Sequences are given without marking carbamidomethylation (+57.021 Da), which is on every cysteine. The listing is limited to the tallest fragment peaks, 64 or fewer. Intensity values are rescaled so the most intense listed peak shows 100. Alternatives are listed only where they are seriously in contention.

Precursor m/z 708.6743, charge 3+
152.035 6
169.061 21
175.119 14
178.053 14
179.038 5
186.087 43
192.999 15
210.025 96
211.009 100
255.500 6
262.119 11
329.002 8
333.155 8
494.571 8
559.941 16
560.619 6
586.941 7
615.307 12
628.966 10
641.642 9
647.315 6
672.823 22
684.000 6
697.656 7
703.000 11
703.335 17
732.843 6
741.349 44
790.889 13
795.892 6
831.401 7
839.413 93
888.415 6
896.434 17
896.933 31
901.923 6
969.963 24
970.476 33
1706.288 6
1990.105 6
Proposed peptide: GQFNPVHDFTYAMERGVR (90%)
Modified residues: none | Elemental formula: C94H138N28O27S | Theoretical neutral mass: 2123.0007 Da | Cleavages seen: 8 of 17 | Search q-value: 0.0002 | Source protein: Mitochondrial SSU ribosomal protein (ECC02_002768, A0A7J6YC73) | Residues: 43-60 | Organism: Trypanosoma cruzi | Observed mass: 2123.001 Da | Order not shown by the fragments: G1-Q2, F9-V17
Matched peaks: 169.061 -> b2-NH3 | 175.119 -> y1 | 186.087 -> b2 | 262.119 -> int(FN) | 333.155 -> b3 | 615.307 -> y10(2+) | 672.823 -> y11(2+) | 703.000 -> precursor-NH3(3+) | 703.335 -> precursor-NH3(3+) iso1 | 732.843 -> y12-NH3(2+) | 741.349 -> y12(2+) | 790.889 -> y13(2+) | 839.413 -> y14(2+) | 896.434 -> y15(2+) | 896.933 -> y15(2+) iso1 | 969.963 -> y16(2+)

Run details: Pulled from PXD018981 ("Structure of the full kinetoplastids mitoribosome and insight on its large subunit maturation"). Species listed for the study: Leishmania tarentolae and Trypanosoma cruzi cruzi. Digested with trypsin. Acquired on Q Exactive.